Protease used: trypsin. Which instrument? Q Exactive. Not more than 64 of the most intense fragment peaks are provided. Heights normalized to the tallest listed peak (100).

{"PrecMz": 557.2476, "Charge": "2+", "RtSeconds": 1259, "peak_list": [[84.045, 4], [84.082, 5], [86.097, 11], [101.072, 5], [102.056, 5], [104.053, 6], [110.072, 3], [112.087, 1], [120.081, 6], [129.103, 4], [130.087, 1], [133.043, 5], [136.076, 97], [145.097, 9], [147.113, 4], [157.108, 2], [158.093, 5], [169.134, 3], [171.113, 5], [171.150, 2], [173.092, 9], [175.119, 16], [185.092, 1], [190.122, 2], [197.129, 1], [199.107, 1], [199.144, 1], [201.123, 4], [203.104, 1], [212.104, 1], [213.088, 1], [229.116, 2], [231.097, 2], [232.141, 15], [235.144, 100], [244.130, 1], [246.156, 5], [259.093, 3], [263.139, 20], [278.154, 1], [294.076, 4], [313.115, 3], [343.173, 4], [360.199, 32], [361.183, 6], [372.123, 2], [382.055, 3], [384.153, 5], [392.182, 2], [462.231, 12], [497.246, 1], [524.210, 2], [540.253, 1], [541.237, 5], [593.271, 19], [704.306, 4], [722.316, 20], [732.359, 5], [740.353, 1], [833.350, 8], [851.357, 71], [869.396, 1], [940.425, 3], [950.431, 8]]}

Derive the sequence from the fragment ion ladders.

Precursor neutral mass is 1112.481 Da (m/z 557.2476, charge state 2+).

y ions in order from the C-terminus, measured from water plus a proton (19.018):
y1 175.119: +156.101 = R
y2 232.141: +57.022 = G
y3 361.183: +129.042 = E
y4 462.231: +101.048 = T
y5 593.271: +131.040 = M
y6 722.316: +129.045 = E
y7 851.357: +129.041 = E
y8 950.431: +99.074 = V
Gap from the last y ion to MH+: 163.06 = Y

Series: b; read from: N-terminus; start: a proton (1.007):
b2 263.139: +262.132 = tentatively V + Y, order unknown
b3 392.182: +129.043 = E

YVEEMTEGR matches; calculated mass 1112.481 Da.

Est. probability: 0.99
Marked peaks: 235.144 = a2, 136.076 = Y immonium, 851.357 = y7, 263.139 = b2, 722.316 = y6, 593.271 = y5, 175.119 = y1, 232.141 = y2, 462.231 = y4, 950.431 = y8, 833.350 = y7-H2O, 104.053 = M immonium, 361.183 = y3, 158.093 = y1-NH3, 102.056 = E immonium, 84.045 = E-H2O immonium, 704.306 = y6-H2O, 343.173 = y3-H2O, 259.093 = int EE, 231.097 = int TE, 392.182 = b3, 157.108 = y1-H2O, 112.087 = R-NH3 immonium, 203.104 = int TE-CO, 213.088 = int TE-H2O